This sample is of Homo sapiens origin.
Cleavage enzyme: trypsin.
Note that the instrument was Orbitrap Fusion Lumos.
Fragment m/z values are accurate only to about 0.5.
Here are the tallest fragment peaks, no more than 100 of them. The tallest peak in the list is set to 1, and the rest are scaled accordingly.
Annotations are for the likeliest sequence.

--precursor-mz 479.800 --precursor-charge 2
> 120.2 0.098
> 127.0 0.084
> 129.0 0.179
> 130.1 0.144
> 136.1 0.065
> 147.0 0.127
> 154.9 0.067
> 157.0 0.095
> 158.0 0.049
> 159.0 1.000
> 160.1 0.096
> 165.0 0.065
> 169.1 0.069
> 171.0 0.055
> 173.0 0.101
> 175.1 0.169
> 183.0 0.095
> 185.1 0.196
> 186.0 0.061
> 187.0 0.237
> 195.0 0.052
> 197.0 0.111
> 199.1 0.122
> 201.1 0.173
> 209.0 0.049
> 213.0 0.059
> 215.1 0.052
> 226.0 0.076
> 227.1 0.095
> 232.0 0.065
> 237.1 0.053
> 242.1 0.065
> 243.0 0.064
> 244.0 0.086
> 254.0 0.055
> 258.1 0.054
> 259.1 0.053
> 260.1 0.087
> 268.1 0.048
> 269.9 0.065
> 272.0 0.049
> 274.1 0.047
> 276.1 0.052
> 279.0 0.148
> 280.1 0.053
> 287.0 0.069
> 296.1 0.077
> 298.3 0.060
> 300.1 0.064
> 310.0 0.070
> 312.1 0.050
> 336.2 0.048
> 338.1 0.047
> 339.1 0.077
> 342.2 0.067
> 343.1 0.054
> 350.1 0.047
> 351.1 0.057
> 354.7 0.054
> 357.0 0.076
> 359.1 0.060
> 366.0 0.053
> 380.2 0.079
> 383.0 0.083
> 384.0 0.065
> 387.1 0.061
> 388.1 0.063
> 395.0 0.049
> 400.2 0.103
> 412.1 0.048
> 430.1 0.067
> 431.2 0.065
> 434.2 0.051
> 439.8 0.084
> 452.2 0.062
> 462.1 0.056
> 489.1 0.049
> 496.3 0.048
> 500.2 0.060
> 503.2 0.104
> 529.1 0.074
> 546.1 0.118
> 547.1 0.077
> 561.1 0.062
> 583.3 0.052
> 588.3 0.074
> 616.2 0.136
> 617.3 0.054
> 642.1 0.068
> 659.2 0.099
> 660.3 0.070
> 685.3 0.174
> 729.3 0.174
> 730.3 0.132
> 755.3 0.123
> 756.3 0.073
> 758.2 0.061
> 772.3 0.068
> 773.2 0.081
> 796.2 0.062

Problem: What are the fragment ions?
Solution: y1 = 147.0; y2 = 260.1; y3 = 388.1; y5 = 616.2; y6 = 729.3; b2 = 159.0; y1-H2O = 129.0; y5 M+1 = 617.3

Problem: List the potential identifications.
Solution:
  GTALDIKIK | 0.98

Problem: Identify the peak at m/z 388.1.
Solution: The ion at m/z 388.1 is y3, corresponding to the last 3 residues (KIK), charge 1+.